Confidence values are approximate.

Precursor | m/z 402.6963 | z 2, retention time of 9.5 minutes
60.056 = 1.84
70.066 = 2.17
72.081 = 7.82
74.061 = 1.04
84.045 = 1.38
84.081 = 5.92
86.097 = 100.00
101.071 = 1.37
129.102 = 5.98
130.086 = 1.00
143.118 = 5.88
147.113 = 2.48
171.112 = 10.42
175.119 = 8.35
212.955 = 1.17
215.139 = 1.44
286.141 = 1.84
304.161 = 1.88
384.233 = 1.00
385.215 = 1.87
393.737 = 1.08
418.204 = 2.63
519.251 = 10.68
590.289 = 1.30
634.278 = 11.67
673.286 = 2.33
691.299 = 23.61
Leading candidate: LGDTNER, confident
Modified residues: none
Elemental formula: C31H53N11O14
Matched intensity: 83%
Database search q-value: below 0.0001
Order not fixed by the main ion series: none
Fragment annotation: 74.06 (imm(T)) | 84.05 (imm(E-H2O)) | 86.10 (imm(L/I)) | 143.12 (a2) | 171.11 (b2) | 175.12 (y1) | 286.14 (b3) | 304.16 (y2) | 418.20 (y3) | 519.25 (y4) | 634.28 (y5) | 673.29 (y6-H2O) | 691.30 (y6)

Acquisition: The sample was obtained from Bos taurus. Sample conditions: strain: German Holstein; material: kidney cortex and medulla; medium: total mixed ration, 15% crude protein. The digesting enzyme was trypsin. Instrument used: Q Exactive HF.